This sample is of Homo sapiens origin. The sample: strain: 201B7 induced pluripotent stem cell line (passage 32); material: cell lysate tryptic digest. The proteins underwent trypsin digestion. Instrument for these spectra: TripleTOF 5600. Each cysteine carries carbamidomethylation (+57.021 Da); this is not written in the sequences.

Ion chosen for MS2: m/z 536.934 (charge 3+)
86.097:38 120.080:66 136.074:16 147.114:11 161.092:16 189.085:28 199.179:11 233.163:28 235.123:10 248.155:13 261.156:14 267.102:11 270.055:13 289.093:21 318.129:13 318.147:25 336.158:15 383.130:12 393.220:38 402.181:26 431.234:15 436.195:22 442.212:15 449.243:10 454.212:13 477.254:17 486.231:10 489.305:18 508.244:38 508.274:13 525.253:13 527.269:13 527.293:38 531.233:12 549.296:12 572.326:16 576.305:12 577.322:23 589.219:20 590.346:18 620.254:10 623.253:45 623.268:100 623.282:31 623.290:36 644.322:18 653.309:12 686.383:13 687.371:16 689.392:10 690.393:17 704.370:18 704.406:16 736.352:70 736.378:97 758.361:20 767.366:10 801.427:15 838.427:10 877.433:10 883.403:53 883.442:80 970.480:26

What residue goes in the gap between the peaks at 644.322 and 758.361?
The gap amounts to 114.039; the matching residue is asparagine (N) at residue mass 114.043.

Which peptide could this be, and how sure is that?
{"CQLEINFNTLQTK": "99%"}

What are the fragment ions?
mz,ion
120.080,F immonium
86.097,L/I immonium
402.181,b3
289.093,b2
758.361,b6
489.305,y4
590.346,y5
644.322,b5
687.371,y6-NH3
704.406,y6
686.383,y6-H2O
531.233,b4
147.114,y1

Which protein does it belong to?
Alpha-actinin-1 (ACTN1, P12814), residues 332 to 344; the same sequence is also encoded elsewhere (other genes: 3).